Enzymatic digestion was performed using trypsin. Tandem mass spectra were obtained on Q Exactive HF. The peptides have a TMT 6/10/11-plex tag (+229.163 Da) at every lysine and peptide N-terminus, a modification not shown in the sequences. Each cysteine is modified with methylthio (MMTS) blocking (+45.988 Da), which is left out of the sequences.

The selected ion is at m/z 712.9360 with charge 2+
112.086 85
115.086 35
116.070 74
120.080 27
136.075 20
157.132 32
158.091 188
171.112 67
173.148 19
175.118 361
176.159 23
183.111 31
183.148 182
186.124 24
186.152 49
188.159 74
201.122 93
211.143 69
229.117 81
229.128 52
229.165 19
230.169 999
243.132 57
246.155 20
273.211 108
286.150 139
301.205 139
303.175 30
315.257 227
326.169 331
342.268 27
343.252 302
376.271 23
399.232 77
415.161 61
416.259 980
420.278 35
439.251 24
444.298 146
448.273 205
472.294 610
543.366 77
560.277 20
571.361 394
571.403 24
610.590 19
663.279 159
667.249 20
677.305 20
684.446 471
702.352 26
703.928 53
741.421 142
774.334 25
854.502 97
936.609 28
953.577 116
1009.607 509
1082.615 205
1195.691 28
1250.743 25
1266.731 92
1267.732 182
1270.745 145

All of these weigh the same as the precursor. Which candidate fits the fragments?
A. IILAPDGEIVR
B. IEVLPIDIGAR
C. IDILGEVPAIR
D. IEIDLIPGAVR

Answer: B
Ion matches (b and y): 4 for A, 14 for B, 8 for C and 6 for D.

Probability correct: 0.99
Matched peaks:
- 112.086: imm R-NH3
- 158.091: y1-NH3
- 171.112: int IG
- 175.118: y1
- 183.148: int LP-CO
- 201.122: int EV-CO
- 211.143: int LP
- 229.117: int EV
- 229.128: y2-NH3
- 230.169: intact tag
- 246.155: y2
- 286.150: y3-NH3
- 303.175: y3
- 315.257: a1
- 326.169: int PID
- 343.252: b1
- 399.232: y4-NH3
- 416.259: y4
- 439.251: int EVLP
- 444.298: a2
- 472.294: b2
- 543.366: a3
- 571.361: b3
- 684.446: b4
- 703.928: precursor-H2O++
- 741.421: y7
- 854.502: y8
- 953.577: y9
- 1009.607: b7
- 1082.615: y10
- 1250.743: b10